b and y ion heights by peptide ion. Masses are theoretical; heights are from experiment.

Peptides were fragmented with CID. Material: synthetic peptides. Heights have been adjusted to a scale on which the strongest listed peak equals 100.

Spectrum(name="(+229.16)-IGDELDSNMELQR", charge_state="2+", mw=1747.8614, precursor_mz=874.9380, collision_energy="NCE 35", mz=[303.178, 343.254, 400.276, 416.262, 515.303, 545.304, 617.790, 644.345, 676.345, 757.429, 790.388, 877.420, 959.488, 992.447, 1073.531, 1105.531, 1204.572, 1234.573, 1333.614, 1349.600, 1406.622, 1446.698, 1574.757], intensity=[1, 13, 6, 15, 100, 3, 1, 27, 6, 21, 4, 6, 5, 11, 11, 17, 7, 72, 23, 4, 27, 8, 11], annotation=["y2", "b1", "b2", "y3", "b3", "y4", "y10 2+", "b4", "y5", "b5", "y6", "y7", "b7", "y8", "b8", "y9", "b9", "y10", "b10", "y11", "y12", "b11", "b12"])

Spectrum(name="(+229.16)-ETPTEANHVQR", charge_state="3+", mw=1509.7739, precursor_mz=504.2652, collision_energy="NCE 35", mz=[175.119, 201.627, 270.156, 303.178, 327.178, 359.213, 362.696, 402.246, 427.217, 460.260, 477.741, 526.268, 539.305, 555.275, 557.313, 576.791, 604.809, 653.348, 658.361, 668.838, 724.385, 787.404, 853.427, 858.441, 954.475, 972.484], intensity=[20, 2, 52, 54, 25, 12, 55, 100, 12, 71, 12, 7, 75, 57, 2, 7, 43, 64, 38, 66, 39, 86, 16, 29, 7, 39], annotation=["y1", "y3 2+", "y4 2+", "y2", "y5 2+", "b1", "y6 2+", "y3", "y7 2+", "b2", "y8 2+", "y9 2+", "y4", "b8 2+", "b3", "y10 2+", "b9 2+", "y5", "b4", "b10 2+", "y6", "b5", "y7", "b6", "y8", "b7"])

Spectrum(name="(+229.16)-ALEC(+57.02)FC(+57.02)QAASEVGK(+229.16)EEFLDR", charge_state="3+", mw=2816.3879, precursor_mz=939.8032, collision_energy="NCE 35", mz=[290.146, 301.207, 403.230, 404.695, 414.291, 543.334, 550.298, 583.324, 611.835, 661.369, 679.341, 703.365, 725.891, 769.407, 804.925, 808.384, 840.444, 850.433, 904.473, 984.488, 1005.513, 1010.464, 1058.023, 1070.034, 1134.556, 1138.522, 1165.641, 1202.559, 1208.090, 1209.559, 1222.663, 1259.101, 1264.632, 1280.596, 1321.731, 1322.145, 1367.629, 1450.774, 1496.671, 1537.806, 1595.740, 1608.843, 1652.761, 1679.880], intensity=[1, 7, 2, 1, 12, 18, 24, 6, 11, 39, 18, 18, 7, 11, 7, 9, 6, 20, 30, 3, 17, 9, 9, 26, 40, 52, 2, 21, 22, 15, 19, 22, 4, 15, 97, 100, 1, 4, 7, 7, 9, 2, 2, 2], annotation=["y2", "b1", "y3", "y6 2+", "b2", "b3", "y4", "y7 2+", "y8 2+", "y9 2+", "y5", "b4", "y10 2+", "y11 2+", "y12 2+", "y6", "y13 2+", "b5", "y14 2+", "y15 2+", "b14 2+", "b6", "y16 2+", "b15 2+", "b16 2+", "b7", "y7", "y18 2+", "b17 2+", "b8", "y8", "y19 2+", "b18 2+", "b9", "y9", "b19 2+", "b10", "y10", "b11", "y11", "b12", "y12", "b13", "y13"])